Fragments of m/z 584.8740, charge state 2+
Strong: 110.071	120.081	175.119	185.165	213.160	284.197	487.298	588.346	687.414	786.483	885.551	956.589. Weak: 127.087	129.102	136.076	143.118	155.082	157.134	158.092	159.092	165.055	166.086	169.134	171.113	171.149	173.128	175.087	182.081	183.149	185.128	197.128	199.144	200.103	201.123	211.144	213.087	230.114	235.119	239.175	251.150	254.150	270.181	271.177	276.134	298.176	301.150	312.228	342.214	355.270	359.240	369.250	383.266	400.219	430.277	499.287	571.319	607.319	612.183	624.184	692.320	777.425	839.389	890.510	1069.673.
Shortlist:
1) VLAVVVTGAALR (0.99)
Chemical formula: C53H97N15O14 | Protein: Trifunctional purine biosynthetic protein adenosine-3 (O3P69_005639, A0AAW0U7W9) | Measured neutral mass: 1167.733 Da | Stretches of unproven order: A10-L11
Interpreted peaks:
  175.119 y1+ +R
  359.240 y3+ +AL
  430.277 y4+ +A
  487.298 y5+ +G
  588.346 y6+ +T
  687.414 y7+ +V
  786.483 y8+ +V
  885.551 y9+ +V
  956.589 y10+ +A
  1069.673 y11+ +L
  213.160 b2+ +VL
  284.197 b3+ +A
  383.266 b4+ +V
  158.092 y1-NH3+
  271.177 y2-NH3+
  342.214 y3-NH3+
  571.319 y6-NH3+
  185.165 a2+
  355.270 a4+
  143.118 int. AV-CO
  157.134 int. LA-CO
  171.113 int. AV
  171.149 int. VV-CO
  173.128 int. VT-CO
  185.128 int. LA
  199.144 int. VV
  200.103 int. GAA
  201.123 int. VT
  230.114 int. TGA
  270.181 int. AVV
  301.150 int. TGAA
  369.250 int. AVVV

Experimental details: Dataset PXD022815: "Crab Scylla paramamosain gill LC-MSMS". Sample origin: Scylla paramamosain. Digested with trypsin. The fragmentation method was HCD, and the measurements were made on Orbitrap Fusion Lumos.